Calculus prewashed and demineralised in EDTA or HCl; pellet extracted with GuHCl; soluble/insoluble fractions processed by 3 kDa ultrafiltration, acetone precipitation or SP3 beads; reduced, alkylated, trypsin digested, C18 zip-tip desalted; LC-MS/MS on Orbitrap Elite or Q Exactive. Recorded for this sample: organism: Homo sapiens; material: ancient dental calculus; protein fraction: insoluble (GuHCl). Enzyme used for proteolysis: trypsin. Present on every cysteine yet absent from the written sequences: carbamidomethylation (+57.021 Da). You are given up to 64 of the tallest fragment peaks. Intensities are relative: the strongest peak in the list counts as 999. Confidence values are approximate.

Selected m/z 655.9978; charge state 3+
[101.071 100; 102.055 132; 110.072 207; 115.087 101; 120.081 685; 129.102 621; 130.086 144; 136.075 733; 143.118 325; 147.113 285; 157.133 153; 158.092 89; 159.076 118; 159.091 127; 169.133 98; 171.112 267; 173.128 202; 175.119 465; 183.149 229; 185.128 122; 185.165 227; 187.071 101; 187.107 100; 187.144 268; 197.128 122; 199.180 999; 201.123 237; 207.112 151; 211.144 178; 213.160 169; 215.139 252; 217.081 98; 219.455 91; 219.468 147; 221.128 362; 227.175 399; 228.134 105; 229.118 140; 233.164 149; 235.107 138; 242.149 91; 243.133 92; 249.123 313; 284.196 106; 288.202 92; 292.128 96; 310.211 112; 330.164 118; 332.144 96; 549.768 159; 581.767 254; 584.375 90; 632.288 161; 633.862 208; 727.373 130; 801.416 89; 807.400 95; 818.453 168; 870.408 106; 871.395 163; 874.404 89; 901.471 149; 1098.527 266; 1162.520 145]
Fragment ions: 175.119 y1; 871.395 y7; 1162.520 y10; 581.767 y10(2+); 632.288 y11(2+); 870.408 y15(2+); 227.175 b2; 158.092 y1-NH3; 807.400 y7-CH4SO; 1098.527 y10-CH4SO; 549.768 y10-CH4SO(2+); 310.211 b3-H2O; 199.180 a2; 330.164 internal IDT; 102.055 immonium E; 110.072 immonium H; 120.081 immonium F
Call: IITFIDTPGHETFTAM(ox)R
How sure: 90%
Mods: oxidation on M16
Formula: C88H136N22O27S
Precursor mass error: +2.5 ppm
Matched intensity: 35%
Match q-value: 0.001